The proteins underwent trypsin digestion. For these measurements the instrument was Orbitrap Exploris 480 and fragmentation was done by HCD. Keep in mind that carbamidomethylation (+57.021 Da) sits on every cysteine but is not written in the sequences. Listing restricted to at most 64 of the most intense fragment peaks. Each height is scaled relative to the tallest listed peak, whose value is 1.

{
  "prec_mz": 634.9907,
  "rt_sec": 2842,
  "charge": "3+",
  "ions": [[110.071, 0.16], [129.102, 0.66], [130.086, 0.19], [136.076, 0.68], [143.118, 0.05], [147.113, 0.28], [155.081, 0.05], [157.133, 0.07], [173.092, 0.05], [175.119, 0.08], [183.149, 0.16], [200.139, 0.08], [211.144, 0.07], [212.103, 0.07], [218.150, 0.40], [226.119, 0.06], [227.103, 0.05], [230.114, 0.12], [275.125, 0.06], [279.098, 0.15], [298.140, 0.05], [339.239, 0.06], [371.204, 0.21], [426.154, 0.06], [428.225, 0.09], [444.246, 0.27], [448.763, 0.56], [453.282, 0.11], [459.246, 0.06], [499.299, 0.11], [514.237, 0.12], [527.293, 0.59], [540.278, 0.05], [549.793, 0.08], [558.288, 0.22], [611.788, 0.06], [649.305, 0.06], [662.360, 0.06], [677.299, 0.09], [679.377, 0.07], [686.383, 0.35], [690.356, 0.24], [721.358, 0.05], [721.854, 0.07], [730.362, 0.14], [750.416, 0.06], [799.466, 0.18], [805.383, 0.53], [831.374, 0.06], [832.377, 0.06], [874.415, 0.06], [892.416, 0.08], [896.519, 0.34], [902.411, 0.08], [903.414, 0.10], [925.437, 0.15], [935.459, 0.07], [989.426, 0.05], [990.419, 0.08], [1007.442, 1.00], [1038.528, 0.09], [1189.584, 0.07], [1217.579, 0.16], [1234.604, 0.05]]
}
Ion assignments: y1-H2O 129.102; y1-NH3 130.086; imm Y 136.076; y1 147.113; internal PL-CO 183.149; y2-H2O 200.139; internal PL 211.144; internal NP 212.103; y2 218.150; internal PE 227.103; internal YD 279.098; internal PEA 298.140; internal PLK 339.239; b3 371.204; b4 428.225; y4 444.246; y8^2+ 448.763; internal PLKN 453.282; a5 499.299; b5 527.293; y5-H2O 540.278; y10^2+ 549.793; y5 558.288; a6 662.360; internal PLKNPE 679.377; y6 686.383; b6 690.356; b13-H2O^2+ 721.358; b13-NH3^2+ 721.854; b13^2+ 730.362; y7 799.466; b7 805.383; b8 892.416; y8 896.519; b9-H2O 989.426; b9-NH3 990.419; b9 1007.442; a11 1189.584; b11 1217.579
Matches:
* RVDGVYDSDPLKNPEAK | confident
Modifications: none; Chemical formula: C82H131N23O29; Precursor error: +1.0 ppm; Backbone bonds with an ion: 13 of 16; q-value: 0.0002; Neutral mass: 1901.950 Da; Residues the ladder does not order: R1-D3, P14-E15